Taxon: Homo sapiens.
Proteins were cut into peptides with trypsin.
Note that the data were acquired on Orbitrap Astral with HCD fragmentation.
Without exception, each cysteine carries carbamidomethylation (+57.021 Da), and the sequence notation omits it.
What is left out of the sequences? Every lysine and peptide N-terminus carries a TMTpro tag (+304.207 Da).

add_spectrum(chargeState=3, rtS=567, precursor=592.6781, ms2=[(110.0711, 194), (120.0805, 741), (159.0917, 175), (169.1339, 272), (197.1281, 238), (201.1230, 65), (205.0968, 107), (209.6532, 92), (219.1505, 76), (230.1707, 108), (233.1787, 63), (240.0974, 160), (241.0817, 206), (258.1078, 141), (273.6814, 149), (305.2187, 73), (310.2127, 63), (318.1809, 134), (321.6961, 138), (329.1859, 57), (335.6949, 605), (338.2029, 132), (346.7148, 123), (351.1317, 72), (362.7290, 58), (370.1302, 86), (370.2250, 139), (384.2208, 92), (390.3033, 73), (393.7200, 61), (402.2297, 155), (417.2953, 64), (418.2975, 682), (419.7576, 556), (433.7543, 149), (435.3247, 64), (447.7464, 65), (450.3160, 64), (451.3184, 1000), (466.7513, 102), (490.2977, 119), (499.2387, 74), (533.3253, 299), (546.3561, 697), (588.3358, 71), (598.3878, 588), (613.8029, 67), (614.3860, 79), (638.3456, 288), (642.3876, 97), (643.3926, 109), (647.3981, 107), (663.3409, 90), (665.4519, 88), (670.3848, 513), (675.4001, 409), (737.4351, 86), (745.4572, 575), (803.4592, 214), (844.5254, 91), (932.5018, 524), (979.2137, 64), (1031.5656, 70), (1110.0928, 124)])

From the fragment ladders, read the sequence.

The precursor appears at m/z 592.6781 with charge 3+; its neutral mass is 1775.012 Da.

From a start of water plus a proton (19.018), the y ions read from the C-terminal end:
y1 451.3184: +432.3006 = K(+304.21)
y2 598.3878: +147.0694 = F
y3 745.4572: +147.0694 = F
y4 844.5254: +99.0682 = V
Subtracting the last y ion from MH+: 931.49 = a gap, not read here

b ladder from the N-terminus, baseline proton = 1.007:
b1 418.2975: +417.2902 = L/I with the terminal +304.21
b2 546.3561: +128.0586 = Q
b3 675.4001: +129.0440 = E
b4 803.4592: +128.0591 = Q
b5 932.5018: +129.0426 = E
b6 1031.5656: +99.0638 = V
The whole peptide (MH+ - H2O) lies 726.44 above the last b ion, matching a gap, not read here

The peptide LQEQEVFFK is the match, with a theoretical mass of 1775.011 Da. The steps do not tell L from I, so the letters chosen there are not shown by the ladders.

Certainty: 99%
Identified fragments: y1 = 451.32, immonium F = 120.08, b2 = 546.36, b1 = 418.30, y2 = 598.39, y3 = 745.46, b5 = 932.50, b3 = 675.40, b4 = 803.46, internal QE-H2O = 240.10, internal QE = 258.11, a3 = 647.40, y4 = 844.53, a1 = 390.30, b6 = 1031.57